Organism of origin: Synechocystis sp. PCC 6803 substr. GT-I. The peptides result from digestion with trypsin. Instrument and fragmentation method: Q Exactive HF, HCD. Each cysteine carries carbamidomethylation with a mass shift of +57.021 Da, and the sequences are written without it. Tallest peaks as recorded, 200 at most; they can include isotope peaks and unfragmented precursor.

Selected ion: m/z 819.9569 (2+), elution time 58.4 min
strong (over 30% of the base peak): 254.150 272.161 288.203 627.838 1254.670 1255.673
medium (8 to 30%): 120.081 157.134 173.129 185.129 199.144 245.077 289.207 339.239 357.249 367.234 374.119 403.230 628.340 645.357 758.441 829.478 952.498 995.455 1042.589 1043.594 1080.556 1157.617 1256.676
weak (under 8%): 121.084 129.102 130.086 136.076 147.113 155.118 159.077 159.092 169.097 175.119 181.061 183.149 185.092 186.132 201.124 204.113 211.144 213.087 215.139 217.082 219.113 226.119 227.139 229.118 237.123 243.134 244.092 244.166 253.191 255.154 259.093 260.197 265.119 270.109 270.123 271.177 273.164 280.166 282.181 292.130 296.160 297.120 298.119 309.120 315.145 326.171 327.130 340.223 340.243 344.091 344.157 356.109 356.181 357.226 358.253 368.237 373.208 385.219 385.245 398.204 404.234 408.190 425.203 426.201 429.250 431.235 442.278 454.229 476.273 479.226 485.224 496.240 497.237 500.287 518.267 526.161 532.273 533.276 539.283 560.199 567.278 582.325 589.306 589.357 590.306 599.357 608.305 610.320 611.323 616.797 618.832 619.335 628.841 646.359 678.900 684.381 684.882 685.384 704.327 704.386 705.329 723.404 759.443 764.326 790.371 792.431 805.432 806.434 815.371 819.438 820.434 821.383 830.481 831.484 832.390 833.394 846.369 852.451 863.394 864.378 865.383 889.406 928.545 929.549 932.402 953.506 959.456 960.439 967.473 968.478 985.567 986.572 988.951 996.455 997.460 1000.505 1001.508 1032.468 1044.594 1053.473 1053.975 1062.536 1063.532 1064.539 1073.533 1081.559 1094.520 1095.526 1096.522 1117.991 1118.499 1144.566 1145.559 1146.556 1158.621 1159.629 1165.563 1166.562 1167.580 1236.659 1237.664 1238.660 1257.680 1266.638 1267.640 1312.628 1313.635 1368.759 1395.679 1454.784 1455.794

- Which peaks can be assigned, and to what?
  {"175.119": "y1", "288.203": "y2", "403.230": "y3", "532.273": "y4", "645.357": "y5", "758.441": "y6", "829.478": "y7", "928.545": "y8", "985.567": "y9", "1042.589": "y10", "1157.617": "y11", "1254.670": "y12", "627.838": "y12 2+", "684.381": "y13 2+", "1454.784": "y14", "185.129": "b2", "272.161": "b3", "385.245": "b4", "271.177": "y2-NH3", "385.219": "y3-H2O", "1236.659": "y12-H2O", "618.832": "y12-H2O 2+", "254.150": "b3-H2O", "367.234": "b4-H2O", "792.431": "b9-H2O", "157.134": "a2", "244.166": "a3", "357.249": "a4", "159.077": "internal-AS", "173.129": "internal-SL-CO", "183.149": "internal-LP-CO", "185.092": "internal-PN[Deamidated]-CO", "201.124": "internal-SL", "211.144": "internal-LP", "213.087": "internal-PN[Deamidated]", "215.139": "internal-LE-CO", "217.082": "internal-EN[Deamidated]-CO", "229.118": "internal-N[Deamidated]L", "243.134": "internal-LE", "245.077": "internal-EN[Deamidated]", "270.109": "internal-PN[Deamidated]G", "326.171": "internal-LPN[Deamidated]", "327.130": "internal-PN[Deamidated]GG", "426.201": "internal-PN[Deamidated]GGV", "497.237": "internal-PN[Deamidated]GGVA", "186.132": "b2 M+1", "255.154": "b3-H2O M+1", "273.164": "b3 M+1", "289.207": "y2 M+1", "358.253": "a4 M+1", "368.237": "b4-H2O M+1", "404.234": "y3 M+1", "533.276": "y4 M+1", "619.335": "y12-H2O 2+ M+1", "628.340": "y12 2+ M+1", "628.841": "y12 2+ M+2", "646.359": "y5 M+1", "684.882": "y13 2+ M+1", "685.384": "y13 2+ M+2", "759.443": "y6 M+1", "830.481": "y7 M+1", "831.484": "y7 M+2", "929.549": "y8 M+1", "986.572": "y9 M+1", "1043.594": "y10 M+1", "1044.594": "y10 M+2", "1158.621": "y11 M+1", "1159.629": "y11 M+2", "1237.664": "y12-H2O M+1", "1238.660": "y12-H2O M+2", "1255.673": "y12 M+1", "1256.676": "y12 M+2", "1257.680": "y12 M+3", "1455.794": "y14 M+1"}

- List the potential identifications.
  IASLPN[Deamidated]GGVALLEN[Deamidated]LR
Estimated probability: 99%